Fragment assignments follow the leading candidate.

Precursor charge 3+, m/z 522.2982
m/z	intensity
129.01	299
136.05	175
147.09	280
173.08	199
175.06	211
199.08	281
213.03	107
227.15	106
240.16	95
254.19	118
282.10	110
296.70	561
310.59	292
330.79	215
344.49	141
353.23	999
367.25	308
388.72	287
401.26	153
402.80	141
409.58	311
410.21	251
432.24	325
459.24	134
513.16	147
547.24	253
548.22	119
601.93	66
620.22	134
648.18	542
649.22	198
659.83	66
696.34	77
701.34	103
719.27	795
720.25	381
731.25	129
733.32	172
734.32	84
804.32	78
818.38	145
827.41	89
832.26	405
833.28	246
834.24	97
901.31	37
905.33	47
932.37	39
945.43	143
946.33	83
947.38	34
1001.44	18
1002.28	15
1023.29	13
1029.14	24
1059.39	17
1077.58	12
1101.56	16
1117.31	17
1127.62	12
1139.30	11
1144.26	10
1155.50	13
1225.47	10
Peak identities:
175.06,y1
254.19,b5++
310.59,b6++
367.25,b7++
410.21,b4
432.24,y4
459.24,b9++
547.24,y5
548.22,y5 isotope
620.22,b6
648.18,y6
649.22,y6 isotope
696.34,b14++
701.34,y7-H2O
719.27,y7
720.25,y7 isotope
733.32,b7
734.32,b7 isotope
832.26,y8
833.28,y8 isotope
945.43,y9
946.33,y9 isotope
First choice: HGKSPILIATDVASR, probability 0.99
Intensity explained: 49%
Backbone bonds with an ion: 9 of 14
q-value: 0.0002
Observed mass: 1563.873 Da
Order not fixed by the main ion series: H1-S4, V12-S14

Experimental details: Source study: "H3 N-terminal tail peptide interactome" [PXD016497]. The sample originates from Xenopus laevis. Experimental condition: material: egg extract; extract: biotinylated H3.3 N-terminal tail peptide pull-down, streptavidin beads. Digestion enzyme: trypsin. Spectra were acquired by HCD fragmentation; the instrument was Orbitrap Fusion. Fragment masses are of low resolution, good to about 0.5 m/z.